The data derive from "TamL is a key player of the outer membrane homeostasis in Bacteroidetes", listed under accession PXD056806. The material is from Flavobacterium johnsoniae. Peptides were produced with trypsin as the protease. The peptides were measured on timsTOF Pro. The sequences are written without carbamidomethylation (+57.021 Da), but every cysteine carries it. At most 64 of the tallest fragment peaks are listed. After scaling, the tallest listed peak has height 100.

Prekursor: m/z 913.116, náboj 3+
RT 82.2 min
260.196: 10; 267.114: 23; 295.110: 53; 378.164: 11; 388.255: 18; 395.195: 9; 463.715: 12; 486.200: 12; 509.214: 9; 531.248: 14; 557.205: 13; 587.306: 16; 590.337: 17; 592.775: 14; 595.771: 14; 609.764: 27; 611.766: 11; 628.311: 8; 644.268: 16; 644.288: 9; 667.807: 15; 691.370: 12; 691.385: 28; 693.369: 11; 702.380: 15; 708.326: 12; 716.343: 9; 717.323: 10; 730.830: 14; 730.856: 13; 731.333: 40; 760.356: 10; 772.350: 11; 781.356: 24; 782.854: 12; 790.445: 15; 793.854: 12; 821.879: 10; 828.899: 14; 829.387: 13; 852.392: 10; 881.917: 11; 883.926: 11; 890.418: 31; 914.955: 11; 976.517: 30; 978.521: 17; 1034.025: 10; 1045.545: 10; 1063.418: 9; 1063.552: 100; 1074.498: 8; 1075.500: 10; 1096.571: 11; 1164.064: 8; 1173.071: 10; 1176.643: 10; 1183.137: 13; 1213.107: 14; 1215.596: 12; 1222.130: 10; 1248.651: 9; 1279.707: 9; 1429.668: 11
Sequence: MYVDYFRNEIETISGEVTAMQIK - 99%
Explained intensity: 47%
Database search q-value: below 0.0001
Source protein: Uncharacterized protein (SAMN05444388_11124, A0A1M5T826)
Location: 525-547
Precursor neutral mass: 2736.326 Da
Order not shown by the fragments: M1-Y2, V3-D4, Y5-E9, I10-E11, G15-E16, A19-M20, I22-K23
Annotation: 1063.552 (y10); 295.110 (b2); 976.517 (y9); 691.385 (y6); 609.764 (b9 2+); 781.356 (b12 2+); 267.114 (a2); 388.255 (y3); 590.337 (y5); 790.445 (y7); 828.899 (b13-H2O 2+); 1213.107 (y21-H2O 2+); 730.830 (b11 2+); 829.387 (b13-NH3 2+); 772.350 (b12-H2O 2+); 1045.545 (y10-H2O); 1222.130 (y21 2+); 1176.643 (y11); 260.196 (y2); 509.214 (b4); 1074.498 (b18 2+); 1164.064 (y20-NH3 2+)